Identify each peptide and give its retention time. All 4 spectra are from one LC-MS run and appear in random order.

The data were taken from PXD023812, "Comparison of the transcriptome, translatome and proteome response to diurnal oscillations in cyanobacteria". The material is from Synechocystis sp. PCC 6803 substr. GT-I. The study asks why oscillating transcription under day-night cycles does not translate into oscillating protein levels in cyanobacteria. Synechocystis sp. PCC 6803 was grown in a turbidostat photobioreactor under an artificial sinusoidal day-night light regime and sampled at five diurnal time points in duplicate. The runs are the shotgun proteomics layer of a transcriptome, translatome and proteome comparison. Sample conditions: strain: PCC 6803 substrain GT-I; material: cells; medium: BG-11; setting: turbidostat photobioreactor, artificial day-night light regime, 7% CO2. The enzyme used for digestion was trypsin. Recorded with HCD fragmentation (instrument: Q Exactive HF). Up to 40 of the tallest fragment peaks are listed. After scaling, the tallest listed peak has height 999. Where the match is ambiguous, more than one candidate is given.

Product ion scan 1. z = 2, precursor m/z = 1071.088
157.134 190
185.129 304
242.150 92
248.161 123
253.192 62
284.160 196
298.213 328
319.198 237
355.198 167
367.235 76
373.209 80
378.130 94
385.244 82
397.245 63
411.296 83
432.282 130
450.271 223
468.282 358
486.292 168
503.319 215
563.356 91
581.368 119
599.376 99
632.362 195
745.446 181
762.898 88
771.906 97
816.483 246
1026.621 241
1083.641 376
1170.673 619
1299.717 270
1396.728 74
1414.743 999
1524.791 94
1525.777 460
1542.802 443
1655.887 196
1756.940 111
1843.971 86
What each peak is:
y2 +TK 248.161
y3 +A 319.198
y4 +L 432.282
y5 +A 503.319
y6 +E 632.362
y7 +L 745.446
y8 +A 816.483
y10 +PI 1026.621
y11 +G 1083.641
y12 +S 1170.673
y13 +E 1299.717
y14 +N[+0.9840] 1414.743
y15 +Q 1542.802
y15++ 771.906
y16 +L 1655.887
y17 +T 1756.940
y18 +S 1843.971
b2 +AI 185.129
b3 +L 298.213
b4 +S 385.244
b5 +T 486.292
b6 +L 599.376
b14 1396.728
y15-H2O 1524.791
y15-NH3 1525.777
y15-H2O++ 762.898
b4-H2O 367.235
b5-H2O 468.282
b6-H2O 581.368
a2 157.134
internal-LQ 242.150
internal-SGPI 355.198
Best hit: AILSTLQN[+0.9840]ESGPIALEALATK
Confidence: 99%
tR = 60.8 min

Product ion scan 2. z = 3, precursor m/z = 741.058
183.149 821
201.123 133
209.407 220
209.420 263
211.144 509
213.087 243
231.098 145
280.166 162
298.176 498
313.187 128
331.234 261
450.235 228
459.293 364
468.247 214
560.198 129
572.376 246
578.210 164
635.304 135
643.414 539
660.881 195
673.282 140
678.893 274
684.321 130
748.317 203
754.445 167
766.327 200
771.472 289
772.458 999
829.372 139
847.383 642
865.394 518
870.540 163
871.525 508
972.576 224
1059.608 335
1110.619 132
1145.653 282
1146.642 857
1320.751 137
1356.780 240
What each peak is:
y3 +AIK 331.234
y4 +Q 459.293
y5 +I 572.376
y6 +A 643.414
y7 +Q[+0.9840] 772.458
y8 +V 871.525
y9 +T 972.576
y10 +S 1059.608
y11 +S 1146.642
y13 +PI 1356.780
y13++ 678.893
b2 +ET 231.098
b7 766.327
b8 +V 865.394
b2-H2O 213.087
b5-H2O 578.210
b7-H2O 748.317
b8-H2O 847.383
internal-PI-CO 183.149
internal-SL 201.123
internal-PI 211.144
internal-PIS-H2O 280.166
internal-PIS 298.176
internal-AIQ 313.187
Best hit: ETYN[+0.9840]SLGVPISSTVQ[+0.9840]AIQAIK
Confidence: 95%
tR = 62.4 min

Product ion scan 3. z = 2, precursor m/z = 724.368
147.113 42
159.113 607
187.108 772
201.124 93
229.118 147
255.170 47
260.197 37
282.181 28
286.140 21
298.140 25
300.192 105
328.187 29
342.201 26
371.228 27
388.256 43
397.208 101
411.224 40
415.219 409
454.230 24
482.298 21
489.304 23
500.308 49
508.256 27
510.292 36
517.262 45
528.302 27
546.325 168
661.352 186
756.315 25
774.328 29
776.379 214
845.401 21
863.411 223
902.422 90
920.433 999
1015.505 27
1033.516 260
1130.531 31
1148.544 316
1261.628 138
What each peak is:
y1 +K 147.113
y2 +L 260.197
y3 +Q 388.256
y4 +T 489.304
y5 +G 546.325
y6 +D 661.352
y7 +N[+0.9840] 776.379
y8 +S 863.411
y9 +G 920.433
y10 +I 1033.516
y10++ 517.262
y11 +D 1148.544
y12 +L 1261.628
b2 +SV 187.108
b3 +L 300.192
b4 +D 415.219
b5 +I 528.302
y3-NH3 371.228
y8-H2O 845.401
y10-H2O 1015.505
y10-H2O++ 508.256
y11-H2O 1130.531
b3-H2O 282.181
b4-H2O 397.208
b5-H2O 510.292
a2 159.113
a5 500.308
internal-LD-CO 201.124
internal-LD 229.118
internal-DIG 286.140
internal-VLD 328.187
internal-LDI 342.201
Best hit: SVLDIGSN[+0.9840]DGTQLK
Confidence: 99%
tR = 43.3 min

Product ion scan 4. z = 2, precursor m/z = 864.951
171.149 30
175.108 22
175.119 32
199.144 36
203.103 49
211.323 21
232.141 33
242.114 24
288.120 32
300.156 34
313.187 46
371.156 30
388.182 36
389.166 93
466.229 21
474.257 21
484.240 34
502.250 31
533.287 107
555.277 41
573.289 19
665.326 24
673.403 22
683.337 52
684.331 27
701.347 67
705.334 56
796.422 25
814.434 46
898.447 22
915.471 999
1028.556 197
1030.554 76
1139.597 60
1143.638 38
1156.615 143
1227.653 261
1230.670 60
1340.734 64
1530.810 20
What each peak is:
y1 +R 175.119
y2 +G 232.141
y5 +AMV 533.287
y7 +GD 705.334
y9 +PI 915.471
y10 +I 1028.556
y11 +Q 1156.615
y12 +A 1227.653
y13 +I 1340.734
b2 +TT 203.103
b4 +GQ[+0.9840] 389.166
b5 +I 502.250
b6 +A 573.289
b7 +Q 701.347
b8 +I 814.434
y9-NH3 898.447
y11-NH3 1139.597
b3-H2O 242.114
b4-H2O 371.156
b5-H2O 484.240
b6-H2O 555.277
b7-H2O 683.337
b8-H2O 796.422
a2 175.108
a5 474.257
internal-TGQ[+0.9840] 288.120
internal-GQ[+0.9840]I 300.156
internal-IAQ 313.187
Best hit: TTGQ[+0.9840]IAQIPIGDAMVGR
Confidence: 99%
tR = 49.6 min